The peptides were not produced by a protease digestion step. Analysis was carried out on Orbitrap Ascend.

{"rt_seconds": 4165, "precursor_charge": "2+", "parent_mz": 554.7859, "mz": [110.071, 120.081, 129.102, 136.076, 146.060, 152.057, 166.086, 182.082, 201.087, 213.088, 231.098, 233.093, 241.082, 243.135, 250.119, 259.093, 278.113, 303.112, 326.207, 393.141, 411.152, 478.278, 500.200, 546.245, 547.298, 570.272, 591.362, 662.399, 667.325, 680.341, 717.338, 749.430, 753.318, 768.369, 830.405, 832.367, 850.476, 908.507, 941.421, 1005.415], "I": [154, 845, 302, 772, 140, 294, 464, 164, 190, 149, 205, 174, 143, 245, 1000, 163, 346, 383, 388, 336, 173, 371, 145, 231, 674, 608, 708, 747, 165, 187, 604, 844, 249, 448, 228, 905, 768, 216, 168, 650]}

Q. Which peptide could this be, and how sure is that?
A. EETSAIRVGF
Confidence: near certain, 99%
Close rivals: nothing close

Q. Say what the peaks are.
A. 120.081 -> imm(F) | 166.086 -> y1+ | 231.098 -> a2+ | 241.082 -> b2-H2O+ | 259.093 -> b2+ | 478.278 -> y4+ | 500.200 -> b5-H2O+ | 591.362 -> y5+ | 662.399 -> y6+ | 749.430 -> y7+ | 850.476 -> y8+
Looks chimeric with: NYDFGPIHM[+15.9949]/2 at m/z 555.24, with 278.113 -> b2+ | 303.112 -> y2+ | 393.141 -> b3+ | 570.272 -> y5+ | 717.338 -> y6+ | 832.367 -> y7+